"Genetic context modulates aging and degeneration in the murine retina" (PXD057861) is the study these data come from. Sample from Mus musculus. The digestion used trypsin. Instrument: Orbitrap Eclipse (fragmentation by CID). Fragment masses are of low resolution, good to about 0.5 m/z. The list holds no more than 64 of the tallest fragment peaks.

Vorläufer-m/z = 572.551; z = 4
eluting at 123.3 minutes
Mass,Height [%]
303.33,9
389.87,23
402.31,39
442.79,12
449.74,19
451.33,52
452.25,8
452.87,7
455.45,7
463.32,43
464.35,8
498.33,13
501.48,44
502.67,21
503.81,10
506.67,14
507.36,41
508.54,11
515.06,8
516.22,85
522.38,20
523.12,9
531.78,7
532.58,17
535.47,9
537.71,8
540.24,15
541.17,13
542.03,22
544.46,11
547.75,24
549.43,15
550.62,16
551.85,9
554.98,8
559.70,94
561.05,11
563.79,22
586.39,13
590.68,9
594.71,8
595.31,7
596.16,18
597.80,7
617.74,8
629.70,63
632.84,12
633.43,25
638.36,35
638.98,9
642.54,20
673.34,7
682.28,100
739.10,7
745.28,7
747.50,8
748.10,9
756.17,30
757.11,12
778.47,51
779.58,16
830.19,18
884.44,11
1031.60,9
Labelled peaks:
303.33: y2 +QR
402.31: y3 +V
501.48: y4 +V
559.70: y9++
595.31: y10++ +A
638.36: y11++ +S
682.28: y12++ +S
549.43: b2 +(+304.21)-LM
778.47: b4 +ND
642.54: b9++
830.19: b12++ +NNF
633.43: b9-H2O++
779.58: b4 M+1
Likeliest peptide: (+304.21)-LMNDFSSALNNFQVVQR
Assignment confidence: high, 99%
Modified residues: a TMTpro tag on the N-terminus; Intensity explained: 36%; Backbone bonds with an ion: 11 of 16; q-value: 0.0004; Protein match: Syntaxin-12 (Stx12, Q9ER00); Position in protein: 106-122; Species: Mus musculus; Measured neutral mass: 2286.175 Da